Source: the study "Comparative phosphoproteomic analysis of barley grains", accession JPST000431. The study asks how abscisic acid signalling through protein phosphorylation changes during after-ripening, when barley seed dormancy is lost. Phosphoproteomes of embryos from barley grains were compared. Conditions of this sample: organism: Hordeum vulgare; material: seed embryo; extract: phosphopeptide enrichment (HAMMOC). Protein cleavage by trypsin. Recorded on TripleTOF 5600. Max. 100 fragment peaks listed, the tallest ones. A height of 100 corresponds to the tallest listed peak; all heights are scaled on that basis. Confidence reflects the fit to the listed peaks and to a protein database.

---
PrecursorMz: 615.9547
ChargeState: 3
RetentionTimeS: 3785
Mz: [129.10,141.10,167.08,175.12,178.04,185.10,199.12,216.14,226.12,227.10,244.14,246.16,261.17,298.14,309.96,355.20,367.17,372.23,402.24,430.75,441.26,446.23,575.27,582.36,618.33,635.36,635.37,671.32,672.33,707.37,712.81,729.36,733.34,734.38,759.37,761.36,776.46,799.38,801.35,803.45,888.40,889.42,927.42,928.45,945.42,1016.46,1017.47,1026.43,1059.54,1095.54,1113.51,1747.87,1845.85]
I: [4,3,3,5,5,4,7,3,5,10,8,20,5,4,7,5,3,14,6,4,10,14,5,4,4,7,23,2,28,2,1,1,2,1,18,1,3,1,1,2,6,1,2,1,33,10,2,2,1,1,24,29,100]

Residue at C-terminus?
Arginine, symbol R.

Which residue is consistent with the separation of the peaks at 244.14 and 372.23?
The difference is 128.09, which corresponds to lysine (K), residue mass 128.09.

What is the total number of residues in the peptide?
17 residues.

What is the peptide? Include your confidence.
1) RSKPPS(ph)PAGESPEAEAR (confident)

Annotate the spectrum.
p = 1845.85; y9 = 945.42; y6 = 672.33; y11 = 1113.51; y2 = 246.16; y7 = 759.37; b3 = 372.23; y4 = 446.23; y10 = 1016.46; int. PE = 227.10; b2 = 244.14; b6-H3PO4 = 635.36; y8 = 888.40; y5 = 575.27; y1 = 175.12; b3-NH3 = 355.20; int. PEA = 298.14; b6++ = 367.17; b6 = 733.34; b8-H3PO4 = 803.45; y9-H2O = 927.42

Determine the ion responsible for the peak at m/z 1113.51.
The ion at m/z 1113.51 is y11, corresponding to the last 11 residues (PAGESPEAEAR), charge 1+.

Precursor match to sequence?
The calculated m/z is 615.9545, so the error is +0.3 ppm.

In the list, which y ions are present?
y1, y2, y4, y5, y6, y7, y8, y9, y10 and y11.

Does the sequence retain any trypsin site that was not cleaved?
1, on the C-terminal side of R1.